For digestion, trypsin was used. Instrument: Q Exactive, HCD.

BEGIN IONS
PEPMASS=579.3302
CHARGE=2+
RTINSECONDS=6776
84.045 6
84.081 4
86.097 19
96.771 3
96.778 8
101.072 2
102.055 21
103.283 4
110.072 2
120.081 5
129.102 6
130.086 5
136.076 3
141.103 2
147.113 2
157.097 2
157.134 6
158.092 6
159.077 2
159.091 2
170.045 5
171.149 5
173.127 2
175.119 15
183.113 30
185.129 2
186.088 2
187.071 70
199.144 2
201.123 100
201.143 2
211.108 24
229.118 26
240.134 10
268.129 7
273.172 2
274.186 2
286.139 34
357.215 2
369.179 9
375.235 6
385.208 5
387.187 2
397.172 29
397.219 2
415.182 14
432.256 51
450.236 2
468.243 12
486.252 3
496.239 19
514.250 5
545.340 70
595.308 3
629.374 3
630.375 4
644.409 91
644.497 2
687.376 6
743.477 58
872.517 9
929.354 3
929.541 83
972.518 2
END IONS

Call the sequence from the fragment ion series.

The neutral mass of the precursor (m/z 579.3302, 2+) is 1156.646 Da.

Take water plus a proton (19.018) as the start and read the y series from the C-terminus:
y1 175.119: +156.101 = R
y2 274.186: +99.067 = V
y3 375.235: +101.049 = T
y4 432.256: +57.021 = G
y5 545.340: +113.084 = L/I
y6 644.409: +99.069 = V
y7 743.477: +99.068 = V
y8 872.517: +129.040 = E
y9 929.541: +57.024 = G
Gap between the last y ion and the whole peptide (MH+): 228.11 = tentatively D + L/I, or E + V, or M + P, order unknown

b fragments, read from the N-terminus, starting with one proton (1.007):
b2 229.118: +228.111 = tentatively D + L/I, or E + V, or M + P, order unknown
b3 286.139: +57.021 = G
b4 415.182: +129.043 = E
b5 514.250: +99.068 = V

These singly charged ions give only part of the sequence: [gap 228.111]GEVVLGTVR. L is written for L/I.

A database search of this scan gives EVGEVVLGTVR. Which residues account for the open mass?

The gap of 228.111 is EV, calculated 228.111.
The peptide's calculated mass is 1156.645 Da.

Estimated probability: 99%
What each peak is: a_2 at 201.123; y_6 at 644.409; y_9 at 929.541; y_5 at 545.340; internal GE at 187.071; y_7 at 743.477; y_4 at 432.256; b_3 at 286.139; b_4-18 at 397.172; b_2 at 229.118; b_2-18 at 211.108; a_1 at 102.055; Imm-L/I at 86.097; b_5-18 at 496.239; y_1 at 175.119; b_4 at 415.182; y_8 at 872.517; b_3-18 at 268.129; y_1-17 at 158.092; internal VG-28 at 129.102; Imm-E-18 at 84.045; y_3 at 375.235; internal VV-28 at 171.149; internal VGEV at 385.208; b_5 at 514.250; b_6-18 at 595.308; a_5 at 486.252; internal GT at 159.077; a_4 at 387.187; internal VV at 199.144; internal VG at 157.097; y_2 at 274.186; y_5(2+) at 273.172